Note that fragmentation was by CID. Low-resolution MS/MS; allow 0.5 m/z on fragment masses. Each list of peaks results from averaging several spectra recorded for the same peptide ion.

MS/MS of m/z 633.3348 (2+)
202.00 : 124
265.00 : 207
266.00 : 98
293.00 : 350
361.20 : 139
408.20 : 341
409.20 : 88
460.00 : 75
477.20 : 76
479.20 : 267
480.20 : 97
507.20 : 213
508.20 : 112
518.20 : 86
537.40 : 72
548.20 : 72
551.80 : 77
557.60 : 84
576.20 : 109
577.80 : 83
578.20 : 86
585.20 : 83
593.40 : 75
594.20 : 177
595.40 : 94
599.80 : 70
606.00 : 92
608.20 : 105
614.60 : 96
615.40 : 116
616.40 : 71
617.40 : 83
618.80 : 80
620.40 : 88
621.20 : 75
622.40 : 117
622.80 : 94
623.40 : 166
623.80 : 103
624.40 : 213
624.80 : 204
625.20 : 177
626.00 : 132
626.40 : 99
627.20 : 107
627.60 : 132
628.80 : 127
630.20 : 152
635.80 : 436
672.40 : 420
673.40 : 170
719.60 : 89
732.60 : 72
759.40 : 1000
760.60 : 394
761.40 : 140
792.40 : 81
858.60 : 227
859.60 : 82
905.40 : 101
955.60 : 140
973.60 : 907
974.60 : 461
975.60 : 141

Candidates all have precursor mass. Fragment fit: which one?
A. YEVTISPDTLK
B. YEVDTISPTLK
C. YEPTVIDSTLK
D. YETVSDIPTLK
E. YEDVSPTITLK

Answer: E

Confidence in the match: 0.99
Explained peaks: {"361.20": "y3", "672.40": "y6", "759.40": "y7", "858.60": "y8", "973.60": "y9", "551.80": "y10++", "293.00": "b2", "408.20": "b3", "507.20": "b4", "594.20": "b5", "792.40": "b7", "905.40": "b8", "576.20": "b5-H2O", "265.00": "a2", "479.20": "a4", "624.40": "precursor-H2O++", "409.20": "b3 iso1", "673.40": "y6 iso1", "760.60": "y7 iso1", "859.60": "y8 iso1", "974.60": "y9 iso1"}